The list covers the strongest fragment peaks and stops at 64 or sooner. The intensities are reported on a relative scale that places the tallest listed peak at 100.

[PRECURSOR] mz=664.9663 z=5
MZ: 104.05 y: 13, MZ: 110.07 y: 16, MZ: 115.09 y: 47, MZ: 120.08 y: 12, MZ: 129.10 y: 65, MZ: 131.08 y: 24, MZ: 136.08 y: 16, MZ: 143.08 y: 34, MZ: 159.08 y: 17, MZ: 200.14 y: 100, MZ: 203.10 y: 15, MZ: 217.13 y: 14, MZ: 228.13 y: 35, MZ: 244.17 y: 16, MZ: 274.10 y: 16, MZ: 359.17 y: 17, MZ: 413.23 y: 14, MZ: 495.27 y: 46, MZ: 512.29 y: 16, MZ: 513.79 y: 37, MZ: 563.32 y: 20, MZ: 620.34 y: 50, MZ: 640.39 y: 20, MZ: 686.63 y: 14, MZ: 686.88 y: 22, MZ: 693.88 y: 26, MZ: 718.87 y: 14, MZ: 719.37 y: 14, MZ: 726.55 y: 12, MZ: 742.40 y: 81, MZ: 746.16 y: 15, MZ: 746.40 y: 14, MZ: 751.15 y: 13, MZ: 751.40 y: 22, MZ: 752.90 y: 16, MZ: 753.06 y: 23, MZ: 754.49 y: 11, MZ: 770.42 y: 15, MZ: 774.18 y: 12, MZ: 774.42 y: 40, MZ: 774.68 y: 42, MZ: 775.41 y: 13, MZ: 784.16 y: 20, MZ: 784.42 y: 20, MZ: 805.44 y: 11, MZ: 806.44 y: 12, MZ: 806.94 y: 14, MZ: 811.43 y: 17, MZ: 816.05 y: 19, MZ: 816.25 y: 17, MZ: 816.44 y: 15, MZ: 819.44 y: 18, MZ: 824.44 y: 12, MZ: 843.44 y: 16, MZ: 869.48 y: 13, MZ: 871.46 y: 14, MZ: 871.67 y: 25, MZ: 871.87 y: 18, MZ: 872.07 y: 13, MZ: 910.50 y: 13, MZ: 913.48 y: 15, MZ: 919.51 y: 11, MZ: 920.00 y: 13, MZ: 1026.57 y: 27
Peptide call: NIINKIEQEQLKADVTPFNVGDTIKVHTR
Estimated confidence: 0.90
PTMs: none; Elemental formula: C146H242N42O46; Calculated monoisotopic mass: 3319.7888 Da; Precursor mass error: +1.9 ppm; Intensity explained: 43%; Cleavages seen: 11 of 28; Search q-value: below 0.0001; Protein match: Large ribosomal subunit protein bL19 (rplS, B2UM93); Protein positions: 2-30; Taxon: Akkermansia muciniphila
Annotated peaks: 200.14 -> a2, 742.40 -> y13++, 620.34 -> y11++, 495.27 -> y13+++, 513.79 -> y9++, 228.13 -> b2, 1026.57 -> y9, 693.88 -> y12++, 563.32 -> y10++, 640.39 -> y5, 784.42 -> y14-NH3++, 819.44 -> b14++, 359.17 -> int PFN, 274.10 -> int GDT, 512.29 -> y4, 110.07 -> Imm-H, 913.48 -> y24+++, 413.23 -> y3, 910.50 -> b16-H2O++, 120.08 -> Imm-F, 919.51 -> b16++

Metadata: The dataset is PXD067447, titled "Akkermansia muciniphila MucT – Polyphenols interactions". The sample derives from Akkermansia muciniphila ATCC BAA-835. Sample conditions: strain: MucT (ATCC BAA-835); material: cells; medium: basal medium; treatment: vehicle control; time: 21 h. The sample was digested using trypsin. Spectra from Orbitrap Exploris 480, fragmentation method HCD.